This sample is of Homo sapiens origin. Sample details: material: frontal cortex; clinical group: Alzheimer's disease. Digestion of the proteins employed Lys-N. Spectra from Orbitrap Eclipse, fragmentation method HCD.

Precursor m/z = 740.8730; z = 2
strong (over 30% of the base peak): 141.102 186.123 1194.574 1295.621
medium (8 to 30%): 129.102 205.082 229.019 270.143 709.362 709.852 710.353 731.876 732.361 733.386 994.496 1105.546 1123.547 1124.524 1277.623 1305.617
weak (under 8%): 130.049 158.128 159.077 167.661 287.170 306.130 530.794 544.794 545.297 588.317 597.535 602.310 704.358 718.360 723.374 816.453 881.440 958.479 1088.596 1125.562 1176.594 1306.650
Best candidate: [Carbamidomethyl]-KTAENFRALSTGE
Estimated confidence: 0.75
Other contenders: K[Carbamidomethyl]TAENFRALSTGE [0.15]
Observed mass: 1479.731 Da
Assignments (top candidate): 130.049 y1-H2O, 158.128 a1, 159.077 int. TG, 186.123 b1, 205.082 y2, 270.143 b2-NH3, 287.170 b2, 306.130 y3, 544.794 b9²⁺, 545.297 b9²⁺+i, 588.317 b10²⁺, 731.876 precursor-H2O²⁺, 732.361 precursor-NH3²⁺, 733.386 y7, 958.479 b8-NH3, 994.496 y9, 1088.596 b9, 1105.546 y10-H2O, 1123.547 y10, 1194.574 y11, 1277.623 y12-H2O, 1295.621 y12